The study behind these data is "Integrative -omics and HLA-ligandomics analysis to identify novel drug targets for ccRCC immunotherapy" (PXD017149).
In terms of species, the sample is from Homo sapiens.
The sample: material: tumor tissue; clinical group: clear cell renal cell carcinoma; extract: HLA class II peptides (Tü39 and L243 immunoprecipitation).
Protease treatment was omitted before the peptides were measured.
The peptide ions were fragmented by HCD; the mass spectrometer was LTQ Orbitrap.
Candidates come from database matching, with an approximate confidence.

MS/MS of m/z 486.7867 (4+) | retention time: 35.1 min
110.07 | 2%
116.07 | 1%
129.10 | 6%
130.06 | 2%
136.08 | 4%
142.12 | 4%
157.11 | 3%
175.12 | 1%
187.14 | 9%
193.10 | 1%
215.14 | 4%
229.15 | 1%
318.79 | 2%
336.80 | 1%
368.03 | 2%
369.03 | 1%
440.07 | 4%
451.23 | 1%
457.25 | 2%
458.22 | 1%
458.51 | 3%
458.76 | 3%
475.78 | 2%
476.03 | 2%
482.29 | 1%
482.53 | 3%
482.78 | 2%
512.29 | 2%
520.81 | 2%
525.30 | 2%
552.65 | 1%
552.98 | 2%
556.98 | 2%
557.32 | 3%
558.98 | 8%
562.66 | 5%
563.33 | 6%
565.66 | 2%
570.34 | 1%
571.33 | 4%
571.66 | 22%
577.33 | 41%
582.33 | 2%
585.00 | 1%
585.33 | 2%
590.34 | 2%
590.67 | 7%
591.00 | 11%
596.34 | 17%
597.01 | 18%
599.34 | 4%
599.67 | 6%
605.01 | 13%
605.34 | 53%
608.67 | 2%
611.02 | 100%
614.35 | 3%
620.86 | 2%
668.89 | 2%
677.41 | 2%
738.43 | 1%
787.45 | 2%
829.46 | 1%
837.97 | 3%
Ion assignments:
611.02: y16 3+
577.33: y15 3+
187.14: a2
136.08: Y immonium
215.14: b2
458.51: y16 4+
157.11: y1-H2O
482.53: precursor-NH3 4+
458.76: y16 4+ isotope
520.81: y9 2+
677.41: y12 2+
457.25: y4
512.29: y9-NH3 2+
787.45: b7-H2O
482.78: precursor-NH3 4+ isotope
620.86: y11 2+
668.89: y12-NH3 2+
570.34: y10 2+
482.29: precursor-H2O 4+
175.12: y1
Peptide call: ITGYRLTVGLTRRGQPR (99%)
Modifications: none
Molecular formula: C84H146N30O23
Theoretical neutral mass: 1943.1177 Da
Protein match: Fibronectin (FN1, P02751)
Position in protein: 1024-1040
Measured neutral mass: 1943.118 Da